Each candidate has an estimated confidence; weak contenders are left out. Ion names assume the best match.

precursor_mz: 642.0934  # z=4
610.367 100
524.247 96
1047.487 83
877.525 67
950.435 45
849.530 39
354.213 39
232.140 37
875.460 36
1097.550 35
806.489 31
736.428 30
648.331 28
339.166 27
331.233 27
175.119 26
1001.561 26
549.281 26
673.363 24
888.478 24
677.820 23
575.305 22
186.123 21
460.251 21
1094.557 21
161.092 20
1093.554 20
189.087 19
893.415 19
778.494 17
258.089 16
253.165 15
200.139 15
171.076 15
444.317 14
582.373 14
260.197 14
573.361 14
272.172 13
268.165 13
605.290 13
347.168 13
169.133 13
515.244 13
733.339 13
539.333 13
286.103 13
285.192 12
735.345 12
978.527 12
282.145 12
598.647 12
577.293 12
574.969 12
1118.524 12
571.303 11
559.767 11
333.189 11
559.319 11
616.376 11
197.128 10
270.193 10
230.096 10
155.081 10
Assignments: 175.119 y1 | 232.140 y2 | 347.168 y3 | 460.251 y4 | 559.319 y5 | 673.363 y6 | 574.969 b17^3+ | 598.647 b18^3+ | 268.165 b6-NH3^2+ | 186.123 a3 | 575.305 b17^3+ isotope
Shortlist: {"AAAKPLKELGEHPEHGGAVNVLDGR": "90%"}
Precursor mass error: -0.6 ppm | Share of listed intensity explained: 14% | Cleavages seen: 8 of 24 | Residues the ladder does not order: A1-G17
Probable second peptide in the scan: STDNQYEIAIK (2+), giving 189.087 b2 | 260.197 y2 | 331.233 y3 | 444.317 y4 | 573.361 y5 | 736.428 y6 | 978.527 y8 | 1093.554 y9

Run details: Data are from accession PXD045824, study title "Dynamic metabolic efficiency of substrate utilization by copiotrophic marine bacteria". The study's record names Alteromonas macleodii and Ruegeria pomeroyi DSS-3. Sample conditions: strain: DSS-3; material: cells; medium: glucose + acetate. Digestion was done with trypsin. The spectra were recorded on Orbitrap Fusion.